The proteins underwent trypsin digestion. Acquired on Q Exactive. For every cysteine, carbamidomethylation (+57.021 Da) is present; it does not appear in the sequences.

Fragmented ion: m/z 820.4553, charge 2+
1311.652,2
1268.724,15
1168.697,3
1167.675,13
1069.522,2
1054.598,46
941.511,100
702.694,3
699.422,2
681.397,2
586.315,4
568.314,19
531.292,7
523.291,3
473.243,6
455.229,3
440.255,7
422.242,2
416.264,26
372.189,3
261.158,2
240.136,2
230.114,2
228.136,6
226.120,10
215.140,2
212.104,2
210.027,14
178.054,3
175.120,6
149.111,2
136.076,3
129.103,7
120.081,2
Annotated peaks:
ion	m/z
y1 +R	175.12
y4 +GAL	416.26
y5 +N[+0.9840]	531.29
y9	941.51
y10 +I	1054.60
y11 +I	1167.68
y12 +T	1268.72
b4	372.19
b5 +T	473.24
b6 +I	586.32
b3-H2O	226.12
b5-H2O	455.23
b6-H2O	568.31
b7-H2O	681.40
int. QT-H2O	212.10
int. TI	215.14
int. VQ	228.14
int. QT	230.11
Peptide: GSVQTIIPLAEN[+0.9840]GALR (confidence 0.90)
Precursor mass error: +1.2 ppm | Matched intensity: 82% | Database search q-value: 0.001 | Order not shown by the fragments: G1-Q4, P8-E11, G13-L15